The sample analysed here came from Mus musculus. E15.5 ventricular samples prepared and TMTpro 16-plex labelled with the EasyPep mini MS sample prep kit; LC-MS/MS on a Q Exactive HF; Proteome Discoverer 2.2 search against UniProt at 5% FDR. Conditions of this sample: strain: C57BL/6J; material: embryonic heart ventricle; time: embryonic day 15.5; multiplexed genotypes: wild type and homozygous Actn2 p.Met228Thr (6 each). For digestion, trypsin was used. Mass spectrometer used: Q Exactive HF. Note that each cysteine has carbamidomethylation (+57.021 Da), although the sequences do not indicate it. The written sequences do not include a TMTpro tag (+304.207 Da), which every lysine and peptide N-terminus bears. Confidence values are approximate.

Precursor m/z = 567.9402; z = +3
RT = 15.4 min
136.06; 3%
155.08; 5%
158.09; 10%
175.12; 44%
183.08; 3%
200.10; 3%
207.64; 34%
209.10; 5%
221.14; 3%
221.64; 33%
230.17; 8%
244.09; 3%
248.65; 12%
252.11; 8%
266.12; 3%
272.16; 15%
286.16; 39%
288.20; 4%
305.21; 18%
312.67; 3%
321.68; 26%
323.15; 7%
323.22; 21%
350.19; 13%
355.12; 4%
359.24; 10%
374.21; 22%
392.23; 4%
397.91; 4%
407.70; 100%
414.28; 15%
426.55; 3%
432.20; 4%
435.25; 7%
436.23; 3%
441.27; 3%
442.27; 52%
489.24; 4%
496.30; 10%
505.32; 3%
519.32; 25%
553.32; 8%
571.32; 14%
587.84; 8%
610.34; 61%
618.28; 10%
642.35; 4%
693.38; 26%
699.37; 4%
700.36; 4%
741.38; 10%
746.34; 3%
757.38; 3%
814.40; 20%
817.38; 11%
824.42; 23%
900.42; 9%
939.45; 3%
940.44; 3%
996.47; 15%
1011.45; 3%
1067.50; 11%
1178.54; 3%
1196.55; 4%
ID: HEAGDM[Oxidation]MGGHAIR, 0.80; alternatively HEAGDMM[Oxidation]GGHAIR, 0.20
Too few site-determining ions to place the modification firmly.
Protein: Cathepsin B (Ctsb, P10605)
Location: 269-281
Organism: Mus musculus
Precursor neutral mass: 1700.799 Da
Fragment assignments, taking the likeliest candidate: {"y1-NH3": 158.09, "y1": 175.12, "int. HA": 209.10, "b1++": 221.64, "int. AGD": 244.09, "y4++": 248.65, "int. GGH": 252.11, "int. GHA": 266.12, "b2++": 286.16, "y2": 288.20, "whole tag": 305.21, "b3-H2O++": 312.67, "b3++": 321.68, "int. GGHA": 323.15, "b4++": 350.19, "y3": 359.24, "b5++": 407.70, "a1": 414.28, "b1": 442.27, "y4": 496.30, "y5": 553.32, "b2": 571.32, "y6": 610.34, "b3": 642.35, "b4": 699.37, "y7": 741.38, "b5": 814.40, "y8-CH4SO": 824.42, "y9-CH4SO": 939.45, "y9-CH4SO iso1": 940.44, "y10-CH4SO": 996.47, "y11-CH4SO": 1067.50, "y12-CH4SO": 1196.55}